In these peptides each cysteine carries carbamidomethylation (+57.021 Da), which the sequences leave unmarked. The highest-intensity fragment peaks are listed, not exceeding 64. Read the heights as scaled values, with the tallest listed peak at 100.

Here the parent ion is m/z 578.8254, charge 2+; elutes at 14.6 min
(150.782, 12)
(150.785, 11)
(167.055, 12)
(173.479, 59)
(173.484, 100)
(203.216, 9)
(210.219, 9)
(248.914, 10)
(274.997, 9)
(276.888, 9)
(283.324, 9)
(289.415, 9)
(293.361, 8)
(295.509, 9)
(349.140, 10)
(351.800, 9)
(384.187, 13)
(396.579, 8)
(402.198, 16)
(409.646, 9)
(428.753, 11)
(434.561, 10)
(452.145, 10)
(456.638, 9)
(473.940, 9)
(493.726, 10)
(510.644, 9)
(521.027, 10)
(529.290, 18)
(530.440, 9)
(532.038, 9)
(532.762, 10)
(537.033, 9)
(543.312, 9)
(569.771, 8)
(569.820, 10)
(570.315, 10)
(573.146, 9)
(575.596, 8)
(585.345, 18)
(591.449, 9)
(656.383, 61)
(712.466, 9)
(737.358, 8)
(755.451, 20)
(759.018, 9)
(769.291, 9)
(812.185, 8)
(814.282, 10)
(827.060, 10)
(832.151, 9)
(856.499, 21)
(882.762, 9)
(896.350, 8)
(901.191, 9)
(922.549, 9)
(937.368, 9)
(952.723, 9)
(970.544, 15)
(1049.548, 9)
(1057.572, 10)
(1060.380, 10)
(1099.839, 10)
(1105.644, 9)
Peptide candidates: {"VSNTVAQGRPK": "very high"}
Molecular formula: C48H85N17O16; Intensity explained: 26%; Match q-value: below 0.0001; Residues whose order the peaks leave open: Q7-K11
Fragment ions: y6 at 656.383 | y8 at 856.499 | y7 at 755.451 | y5 at 585.345 | y10++ at 529.290 | b4 at 402.198 | y9 at 970.544 | b4-H2O at 384.187 | y8++ at 428.753 | parent-NH3++ at 570.315 | y10 at 1057.572 | parent-H2O++ at 569.820

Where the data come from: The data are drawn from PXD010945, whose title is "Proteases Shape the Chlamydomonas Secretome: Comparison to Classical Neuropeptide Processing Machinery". The sample was prepared from Chlamydomonas reinhardtii. Conditions of this sample: material: soluble secretome of mating gametes; extract: SDS-PAGE gel slice, tryptic digest. The sample was digested using trypsin. Precursors were fragmented using HCD; instrument: Orbitrap Fusion.